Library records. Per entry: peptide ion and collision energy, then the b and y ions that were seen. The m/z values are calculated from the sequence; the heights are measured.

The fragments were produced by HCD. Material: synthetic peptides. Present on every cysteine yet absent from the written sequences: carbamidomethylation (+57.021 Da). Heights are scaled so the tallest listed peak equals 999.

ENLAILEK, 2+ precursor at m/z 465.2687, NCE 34
147.113 <618> y1
244.093 <289> b2
276.155 <688> y2
357.177 <63> b3
389.239 <999> y3
502.324 <802> y4
573.361 <788> y5
686.445 <154> y6
800.488 <45> y7

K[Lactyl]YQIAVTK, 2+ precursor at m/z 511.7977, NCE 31
147.113 <821> y1
248.160 <999> y2
303.168 <29> b4++
347.229 <400> y3
364.187 <648> b2
418.266 <641> y4
492.245 <777> b3
531.350 <490> y5
605.329 <260> b4
659.409 <965> y6
676.366 <152> b5
775.435 <94> b6
822.472 <759> y7

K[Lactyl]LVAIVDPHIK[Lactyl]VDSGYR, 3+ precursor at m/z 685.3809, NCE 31
175.119 <225> y1
314.207 <357> b2
338.182 <7> y2
395.204 <11> y3
413.276 <320> b3
448.727 <2> y7++
482.236 <215> y4
484.313 <127> b4
505.269 <14> y8++
523.306 <1> b9++
573.799 <193> y9++
597.263 <48> y5
597.397 <38> b5
622.325 <999> y10++
679.839 <47> y11++
696.331 <82> y6
696.465 <8> b6
729.373 <59> y12++
785.915 <87> y13++
811.492 <15> b7
821.433 <154> y14++
830.469 <1> b14++
870.968 <109> y15++
896.447 <209> y7
908.545 <2> b8
927.510 <17> y16++
1009.531 <219> y8
1045.604 <12> b9
1146.590 <37> y9
1243.643 <124> y10
1358.670 <60> y11
1457.738 <20> y12
1457.873 <2> b12

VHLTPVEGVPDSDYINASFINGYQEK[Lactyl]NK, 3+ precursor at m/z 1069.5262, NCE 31
147.113 <380> y1
237.135 <87> b2
261.156 <276> y2
461.272 <84> y3
526.754 <35> y8++
583.296 <84> y9++
590.314 <301> y4
616.320 <46> b12++
647.388 <47> b6
718.373 <173> y5
755.365 <143> b14++
792.886 <20> y13++
811.907 <35> b15++
833.452 <252> b8
868.928 <43> b16++
904.447 <494> b17++
932.520 <333> b9
1029.573 <57> b10
1052.501 <999> y8
1138.029 <67> y19++
1144.600 <8> b11
1165.585 <188> y9
1187.563 <54> y20++
1312.653 <154> y10
1346.659 <12> b13
1373.653 <17> b25++
1399.685 <109> y11
1470.722 <60> y12
1509.722 <63> b14
1584.765 <87> y13
1622.806 <74> b15
1736.849 <62> b16
1807.886 <89> b17
1894.918 <24> b18

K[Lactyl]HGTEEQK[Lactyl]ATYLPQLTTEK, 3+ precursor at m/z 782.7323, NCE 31
147.113 <351> y1
276.155 <22> y2
338.182 <162> b2
360.200 <14> y6++
377.203 <25> y3
395.204 <31> b3
408.727 <184> y7++
441.701 <20> b7++
465.269 <37> y8++
478.251 <170> y4
496.251 <28> b4
541.759 <433> b8++
577.278 <169> b9++
591.335 <54> y5
597.324 <6> y10++
625.294 <88> b5
627.802 <63> b10++
709.333 <20> b11++
719.393 <46> y6
754.337 <172> b6
765.875 <35> b12++
816.446 <999> y7
861.451 <5> y14++
882.395 <342> b7
929.530 <224> y8
1092.594 <19> y9
1193.641 <5> y10